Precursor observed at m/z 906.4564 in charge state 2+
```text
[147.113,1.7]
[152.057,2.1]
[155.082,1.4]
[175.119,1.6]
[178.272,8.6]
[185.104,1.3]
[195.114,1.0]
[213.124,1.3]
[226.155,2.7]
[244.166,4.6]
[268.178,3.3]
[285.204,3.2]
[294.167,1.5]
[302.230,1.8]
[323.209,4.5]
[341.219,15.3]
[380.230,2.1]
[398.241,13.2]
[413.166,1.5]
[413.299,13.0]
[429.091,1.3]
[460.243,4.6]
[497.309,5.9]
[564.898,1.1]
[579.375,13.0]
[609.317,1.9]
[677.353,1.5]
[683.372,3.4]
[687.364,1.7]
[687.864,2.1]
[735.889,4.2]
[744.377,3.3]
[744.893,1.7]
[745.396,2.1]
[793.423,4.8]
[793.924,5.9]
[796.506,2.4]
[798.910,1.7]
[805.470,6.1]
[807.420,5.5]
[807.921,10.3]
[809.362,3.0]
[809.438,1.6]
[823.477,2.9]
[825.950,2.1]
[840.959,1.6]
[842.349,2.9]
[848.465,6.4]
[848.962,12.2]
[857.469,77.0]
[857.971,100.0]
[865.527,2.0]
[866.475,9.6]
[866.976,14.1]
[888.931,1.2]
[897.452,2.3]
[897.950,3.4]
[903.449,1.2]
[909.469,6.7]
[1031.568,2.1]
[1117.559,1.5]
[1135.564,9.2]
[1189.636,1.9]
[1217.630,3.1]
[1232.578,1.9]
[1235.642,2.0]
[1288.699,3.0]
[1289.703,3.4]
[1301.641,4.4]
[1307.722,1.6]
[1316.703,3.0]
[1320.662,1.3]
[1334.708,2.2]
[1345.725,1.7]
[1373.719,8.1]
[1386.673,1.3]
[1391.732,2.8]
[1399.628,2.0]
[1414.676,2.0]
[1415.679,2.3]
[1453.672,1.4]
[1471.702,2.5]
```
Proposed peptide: KRKPS(ph)PEPEGEVGPPK (confident)
Mods: phosphorylation on S5
Theoretical neutral mass: 1810.8979 Da
Precursor mass error: +0.2 ppm
Intensity explained: 72%
Backbone bonds with an ion: 10 of 15
Observed mass: 1810.898 Da
What each peak is: 147.113 is y1 | 244.166 is y2 | 341.219 is y3 | 398.241 is y4 | 497.309 is y5 | 683.372 is y7 | 909.469 is y9 | 1135.564 is y11 | 1399.628 is y13 | 285.204 is b2 | 413.299 is b3 | 677.353 is b5 | 903.449 is b7 | 1414.676 is b12 | 1471.702 is b13 | 226.155 is y2-H2O | 323.209 is y3-H2O | 380.230 is y4-H2O | 1117.559 is y11-H2O | 1301.641 is y13-H3PO4 | 793.423 is y15-H3PO4 2+ | 268.178 is b2-NH3 | 579.375 is b5-H3PO4 | 805.470 is b7-H3PO4 | 1031.568 is b9-H3PO4 | 1217.630 is b11-H3PO4 | 1316.703 is b12-H3PO4 | 1373.719 is b13-H3PO4 | 687.364 is b13-H3PO4 2+ | 735.889 is b14-H3PO4 2+ | 1386.673 is a12 | 857.469 is precursor-H3PO4 2+ | 897.452 is precursor-H2O 2+ | 897.950 is precursor-NH3 2+ | 155.082 is GP internal | 195.114 is PP internal | 413.166 is EPEG internal | 687.864 is b13-H3PO4 2+ iso1 | 793.924 is y15-H3PO4 2+ iso1 | 857.971 is precursor-H3PO4 2+ iso1 | 1415.679 is b12 iso1

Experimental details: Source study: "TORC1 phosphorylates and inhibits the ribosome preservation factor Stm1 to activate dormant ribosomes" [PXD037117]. The study's record names Saccharomyces cerevisiae and Homo sapiens. Conditions of this sample: extract: phosphopeptides (Fe(III)-IMAC enrichment). The spectra were recorded on Orbitrap Fusion Lumos.